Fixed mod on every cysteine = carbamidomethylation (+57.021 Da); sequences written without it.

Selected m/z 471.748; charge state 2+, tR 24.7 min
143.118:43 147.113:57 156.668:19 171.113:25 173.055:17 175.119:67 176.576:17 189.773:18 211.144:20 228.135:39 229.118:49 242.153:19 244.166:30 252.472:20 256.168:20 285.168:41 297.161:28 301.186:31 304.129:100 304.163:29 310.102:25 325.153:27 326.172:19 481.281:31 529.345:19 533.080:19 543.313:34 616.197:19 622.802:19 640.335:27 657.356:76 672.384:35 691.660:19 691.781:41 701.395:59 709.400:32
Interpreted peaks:
147.113 y1
173.055 b2
244.166 y2
301.186 y3
543.313 y5
640.335 y6-NH3
657.356 y6
Assignment: GDINIEGPK - 0.99
Modified residues: none
Formula: C40H67N11O15
Theoretical neutral mass: 941.4818 Da
Cleavages seen: 6 of 8
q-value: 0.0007
Protein's organism: Bos taurus
Stretches of unproven order: G1-D2, I5-E6

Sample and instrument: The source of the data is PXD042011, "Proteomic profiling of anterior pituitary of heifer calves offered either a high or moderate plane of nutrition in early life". Origin (species): Bos taurus. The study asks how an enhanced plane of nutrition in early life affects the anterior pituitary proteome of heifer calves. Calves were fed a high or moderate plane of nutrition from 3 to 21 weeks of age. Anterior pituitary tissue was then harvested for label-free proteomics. Sample details: material: anterior pituitary; time: 21 weeks of age. Proteins were proteolysed with trypsin. Peptides were fragmented with HCD and the spectra were recorded on Q Exactive HF.